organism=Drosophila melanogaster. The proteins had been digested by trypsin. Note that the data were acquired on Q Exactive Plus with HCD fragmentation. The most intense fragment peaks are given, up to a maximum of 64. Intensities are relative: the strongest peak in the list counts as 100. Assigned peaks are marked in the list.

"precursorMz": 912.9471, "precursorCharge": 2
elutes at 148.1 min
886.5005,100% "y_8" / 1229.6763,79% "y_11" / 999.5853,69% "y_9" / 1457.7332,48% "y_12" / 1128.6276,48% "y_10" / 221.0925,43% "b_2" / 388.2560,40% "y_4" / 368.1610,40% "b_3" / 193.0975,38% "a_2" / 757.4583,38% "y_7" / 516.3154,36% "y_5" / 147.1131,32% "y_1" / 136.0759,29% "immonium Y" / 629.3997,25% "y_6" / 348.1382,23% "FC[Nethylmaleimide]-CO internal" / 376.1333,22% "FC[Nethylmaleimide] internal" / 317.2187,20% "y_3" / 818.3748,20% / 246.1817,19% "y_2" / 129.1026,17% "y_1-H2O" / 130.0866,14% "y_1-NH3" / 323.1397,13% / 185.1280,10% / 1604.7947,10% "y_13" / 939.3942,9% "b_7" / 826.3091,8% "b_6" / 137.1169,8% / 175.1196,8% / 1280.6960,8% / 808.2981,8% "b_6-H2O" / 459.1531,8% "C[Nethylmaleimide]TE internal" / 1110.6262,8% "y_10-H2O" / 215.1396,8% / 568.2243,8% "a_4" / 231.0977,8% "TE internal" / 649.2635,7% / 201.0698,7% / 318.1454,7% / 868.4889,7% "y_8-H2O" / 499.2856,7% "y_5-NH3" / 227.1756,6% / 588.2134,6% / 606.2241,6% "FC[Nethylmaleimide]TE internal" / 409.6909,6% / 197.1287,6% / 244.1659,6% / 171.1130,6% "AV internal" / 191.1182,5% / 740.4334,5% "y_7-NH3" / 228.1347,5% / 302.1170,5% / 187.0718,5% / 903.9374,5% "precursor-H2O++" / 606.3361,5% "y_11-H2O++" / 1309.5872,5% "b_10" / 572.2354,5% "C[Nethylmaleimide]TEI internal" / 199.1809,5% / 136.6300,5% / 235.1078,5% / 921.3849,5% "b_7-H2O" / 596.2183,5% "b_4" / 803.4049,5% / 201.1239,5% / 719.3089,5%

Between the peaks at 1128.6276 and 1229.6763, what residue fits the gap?
The gap comes to 101.0487. The residue that fits is threonine (T), residue mass 101.0477.

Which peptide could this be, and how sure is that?
GYFC[Nethylmaleimide]TEIEQLQAAVK (very strong, 99%)